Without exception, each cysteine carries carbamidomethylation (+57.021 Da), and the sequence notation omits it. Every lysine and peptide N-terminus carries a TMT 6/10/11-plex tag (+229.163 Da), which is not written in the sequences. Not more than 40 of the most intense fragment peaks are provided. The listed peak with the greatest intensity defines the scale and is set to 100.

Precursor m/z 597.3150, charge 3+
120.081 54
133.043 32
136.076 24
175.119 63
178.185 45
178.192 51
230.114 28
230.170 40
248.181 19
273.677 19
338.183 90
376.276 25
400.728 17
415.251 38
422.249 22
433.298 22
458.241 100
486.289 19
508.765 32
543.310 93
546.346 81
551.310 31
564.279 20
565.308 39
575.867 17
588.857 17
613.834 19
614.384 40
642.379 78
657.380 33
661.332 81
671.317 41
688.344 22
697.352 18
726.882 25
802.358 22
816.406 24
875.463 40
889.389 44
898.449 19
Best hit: LGERDDTIPPEYR
Est. probability: 99%
Alternative assignments: none in contention
PTMs: only the fixed ones; Chemical formula: C75[13C]4H125N20[15N]O26; Monoisotopic mass: 1788.9209 Da; Error: +1.3 ppm; Bond coverage: 7 of 12; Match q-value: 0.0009; From protein: Calpastatin (CAST, P20810); Position in protein: 607-619; Protein's organism: Homo sapiens; Observed mass: 1788.923 Da; Stretches of unproven order: L1-D5, P10-E11
Peak annotations: imm. Y 136.076, y1 175.119, cleaved tag 230.170, y2 338.183, b5 2+ 400.728, b6 2+ 458.241, b7 2+ 508.765, y4 564.279, b8 2+ 565.308, b9 2+ 613.834, y5 661.332, b11 2+ 726.882, y7 875.463, b6-NH3 898.449

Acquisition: Sampled organism(s): Homo sapiens. Peptides were generated by digestion with trypsin. Which instrument and fragmentation? Q Exactive and HCD.